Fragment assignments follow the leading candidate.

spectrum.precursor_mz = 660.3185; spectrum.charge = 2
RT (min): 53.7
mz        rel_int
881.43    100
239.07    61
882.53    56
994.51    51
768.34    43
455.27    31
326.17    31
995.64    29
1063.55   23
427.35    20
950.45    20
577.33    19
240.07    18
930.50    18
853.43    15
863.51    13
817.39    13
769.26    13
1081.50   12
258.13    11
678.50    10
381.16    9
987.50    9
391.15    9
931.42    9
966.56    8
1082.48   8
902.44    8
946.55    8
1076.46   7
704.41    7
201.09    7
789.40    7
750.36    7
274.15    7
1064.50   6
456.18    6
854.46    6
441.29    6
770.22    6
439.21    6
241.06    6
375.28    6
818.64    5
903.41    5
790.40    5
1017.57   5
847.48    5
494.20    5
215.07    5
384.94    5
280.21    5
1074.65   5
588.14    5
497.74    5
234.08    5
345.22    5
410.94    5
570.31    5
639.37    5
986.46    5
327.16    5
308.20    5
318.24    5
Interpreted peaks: y2 +GY at 239.07; y3 +S at 326.17; y4 +I at 439.21; y7 +SEI at 768.34; b3 +M(+15.99)GL at 318.24; b4 +H at 455.27; b6 +PS at 639.37; b8 +EI at 881.43; b9 +I at 994.51; b10 +S at 1081.50; y3-H2O at 308.20; y8-H2O at 847.48; b8-H2O at 863.51; b10-H2O at 1063.55; a4 at 427.35; a8 at 853.43; a9 at 966.56; b4 isotope at 456.18; y7 isotope at 769.26; b8 isotope at 882.53; b9 isotope at 995.64; b10-H2O isotope at 1064.50; b10 isotope at 1082.48
Peptide matches:
1. M(+15.99)GLHPSEIISGY, probability 0.99
PTMs: oxidation on M1
Monoisotopic mass: 1318.6227 Da
Error: -0.2 ppm
Matched intensity: 64%
Cleavages seen: 7 of 11
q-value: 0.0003
From protein: T-complex protein 1 subunit theta (CCT8, Q94K05)
Specificity: one end was not made by the enzyme

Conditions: The origin of the sample is Arabidopsis thaliana. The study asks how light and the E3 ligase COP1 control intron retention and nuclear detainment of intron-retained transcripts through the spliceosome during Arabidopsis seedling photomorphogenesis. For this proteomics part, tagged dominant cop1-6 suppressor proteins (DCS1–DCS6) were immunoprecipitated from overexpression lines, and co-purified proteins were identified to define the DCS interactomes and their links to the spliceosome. Digestion protease: trypsin. Precursors were fragmented using HCD; instrument: Orbitrap Fusion. MS2 resolution: low (0.5 m/z tolerance).